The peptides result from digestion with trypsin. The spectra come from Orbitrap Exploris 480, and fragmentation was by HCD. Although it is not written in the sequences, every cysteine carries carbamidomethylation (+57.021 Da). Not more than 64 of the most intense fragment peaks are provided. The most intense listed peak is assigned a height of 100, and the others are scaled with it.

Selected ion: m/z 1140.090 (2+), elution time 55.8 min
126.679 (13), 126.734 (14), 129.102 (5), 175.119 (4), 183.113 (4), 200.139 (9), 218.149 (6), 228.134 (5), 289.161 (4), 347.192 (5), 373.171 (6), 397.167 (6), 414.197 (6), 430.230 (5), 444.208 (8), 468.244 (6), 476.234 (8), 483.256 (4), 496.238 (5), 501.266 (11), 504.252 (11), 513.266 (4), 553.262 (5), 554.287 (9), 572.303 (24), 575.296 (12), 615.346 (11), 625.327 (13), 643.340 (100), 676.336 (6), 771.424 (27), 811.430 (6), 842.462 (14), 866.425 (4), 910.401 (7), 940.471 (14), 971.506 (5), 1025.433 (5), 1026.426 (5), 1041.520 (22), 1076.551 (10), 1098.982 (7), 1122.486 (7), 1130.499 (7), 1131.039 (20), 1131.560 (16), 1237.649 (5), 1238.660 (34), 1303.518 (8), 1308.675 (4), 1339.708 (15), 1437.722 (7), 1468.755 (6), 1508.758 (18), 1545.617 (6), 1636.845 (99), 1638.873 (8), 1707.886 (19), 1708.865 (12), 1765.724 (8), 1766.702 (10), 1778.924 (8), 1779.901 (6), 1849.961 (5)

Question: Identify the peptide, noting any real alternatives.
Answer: KATEAAAPAETPVAEAPVVEEAK, probability 99%

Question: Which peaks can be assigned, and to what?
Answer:
129.10: y1-H2O
183.11: b2-NH3
200.14: b2
218.15: y2
347.19: y3
373.17: int ATEA
430.23: b4
468.24: int PVAEA
476.23: y4
483.26: b5-H2O
496.24: int PAETP
501.27: b5
572.30: b6
615.35: a7
625.33: b7-H2O
643.34: b7
771.42: y7
811.43: b9
842.46: y8
940.47: b10
971.51: y9
1041.52: b11
1237.65: b13
1238.66: y12
1308.68: b14
1339.71: y13
1437.72: b15
1468.76: y14
1508.76: b16
1636.85: y16
1707.89: y17
1778.92: y18
1849.96: y19
Probably mixed in: QVEGVGYNQYDDSM[Oxidation]TASQNR (2+), giving y1 175.12, b2 228.13, y2 289.16, b4 414.20, y4 504.25, b5 513.27, y6 676.34, y8 910.40, y9 1025.43, y11 1303.52, y13 1545.62